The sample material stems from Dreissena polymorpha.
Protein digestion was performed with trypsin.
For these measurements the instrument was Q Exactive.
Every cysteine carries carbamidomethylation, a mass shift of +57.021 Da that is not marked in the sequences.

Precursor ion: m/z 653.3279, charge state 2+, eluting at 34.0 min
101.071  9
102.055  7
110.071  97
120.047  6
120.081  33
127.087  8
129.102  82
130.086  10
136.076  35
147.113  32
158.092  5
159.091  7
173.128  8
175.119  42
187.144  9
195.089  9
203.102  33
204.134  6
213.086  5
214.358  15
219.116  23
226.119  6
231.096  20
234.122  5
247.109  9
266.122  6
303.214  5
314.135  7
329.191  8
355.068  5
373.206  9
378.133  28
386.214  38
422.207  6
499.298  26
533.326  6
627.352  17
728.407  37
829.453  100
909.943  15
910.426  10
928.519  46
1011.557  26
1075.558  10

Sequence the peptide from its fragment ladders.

For precursor m/z 653.3279 and charge 2+: neutral mass 1304.641 Da.

In the y series, reading runs from the C-terminus and begins at water plus a proton (19.018):
y1 175.119: +156.101 = R
y3 329.191: +154.072 = a gap that could be G + P
y4 386.214: +57.023 = G
y5 499.298: +113.084 = L/I
y6 627.352: +128.054 = Q
y7 728.407: +101.055 = T
y8 829.453: +101.046 = T
y9 928.519: +99.066 = V
y10 1075.558: +147.039 = M(+15.99)
MH+ - last y ion: 230.09 = a gap that could be E + T, or M + V

b ions: N-terminus first, starting mass one proton (1.007):
b2 231.096: +230.089 = a gap that could be E + T
b3 378.133: +147.037 = M(+15.99)

Combined: [230.089]M(ox)VTTQLG[154.072]R. These steps give only the mass of each gap. Mass does not tell L from I, so L stands for either.

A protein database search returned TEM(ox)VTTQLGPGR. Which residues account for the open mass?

TE weighs 230.090, for the gap of 230.089.
PG weighs 154.074, for the gap of 154.072.
Total: 1304.639 Da calculated, 1304.641 Da from the precursor.

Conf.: high
Labelled peaks: immonium Q 101.07; immonium E 102.06; y_1-NH3 158.09; y_1 175.12; a_2 203.10; b_2-H2O 213.09; int(M(ox)V-CO) 219.12; b_2 231.10; int(M(ox)V) 247.11; b_3-CH4SO 314.14; y_3 329.19; b_3 378.13; y_4 386.21; y_5 499.30; y_6 627.35; y_7 728.41; y_8 829.45; y_9 928.52; y_10-CH4SO 1011.56; y_10 1075.56